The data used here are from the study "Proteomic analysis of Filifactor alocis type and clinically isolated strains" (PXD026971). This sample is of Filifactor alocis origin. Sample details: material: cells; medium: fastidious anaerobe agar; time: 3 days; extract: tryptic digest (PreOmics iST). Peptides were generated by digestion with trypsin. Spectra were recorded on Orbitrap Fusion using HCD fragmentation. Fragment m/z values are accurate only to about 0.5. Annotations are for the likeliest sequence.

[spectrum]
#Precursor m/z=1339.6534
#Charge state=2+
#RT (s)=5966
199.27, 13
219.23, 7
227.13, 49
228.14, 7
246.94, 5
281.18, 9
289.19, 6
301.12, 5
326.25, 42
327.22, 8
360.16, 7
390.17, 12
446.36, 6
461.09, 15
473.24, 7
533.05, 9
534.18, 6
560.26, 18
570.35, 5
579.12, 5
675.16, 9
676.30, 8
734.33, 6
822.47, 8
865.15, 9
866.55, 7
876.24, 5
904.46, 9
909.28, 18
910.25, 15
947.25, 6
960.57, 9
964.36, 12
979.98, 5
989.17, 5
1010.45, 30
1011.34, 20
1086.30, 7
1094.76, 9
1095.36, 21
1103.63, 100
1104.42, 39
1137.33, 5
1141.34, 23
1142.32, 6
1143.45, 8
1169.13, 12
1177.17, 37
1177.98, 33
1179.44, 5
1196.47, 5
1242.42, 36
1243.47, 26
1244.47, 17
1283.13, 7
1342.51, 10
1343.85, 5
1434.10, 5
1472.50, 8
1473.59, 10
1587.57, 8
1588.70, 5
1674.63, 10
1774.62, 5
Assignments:
| m/z | ion |
|---|---|
| 289.19 | y2+ +NR |
| 390.17 | y3+ +T |
| 461.09 | y4+ +A |
| 560.26 | y5+ +V |
| 675.16 | y6+ +D |
| 822.47 | y7+ +F |
| 909.28 | y8+ +S |
| 1010.45 | y9+ +T |
| 1141.34 | y10+ +M |
| 1242.42 | y11+ +T |
| 1472.50 | y13+ +MV |
| 1774.62 | y16+ +TSN |
| 1103.63 | y20++ |
| 1177.17 | y21++ +F |
| 1283.13 | y23++ +IV |
| 227.13 | b2+ +II |
| 326.25 | b3+ +V |
| 473.24 | b4+ +F |
| 570.35 | b5+ +P |
| 904.46 | b8+ +GNY |
| 960.57 | y17-H2O++ |
| 199.27 | a2+ |
| 1011.34 | y9+ iso1 |
| 1142.32 | y10+ iso1 |
| 1243.47 | y11+ iso1 |
First choice: IIVFPGNYTSNMVTMTSFDVATNR (99%)
Modifications: none
Calculated monoisotopic mass: 2677.2880 Da
Precursor mass error: +1.6 ppm
Bonds covered: 17 of 23
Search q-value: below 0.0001
Taxon: Filifactor alocis
Measured neutral mass: 2677.292 Da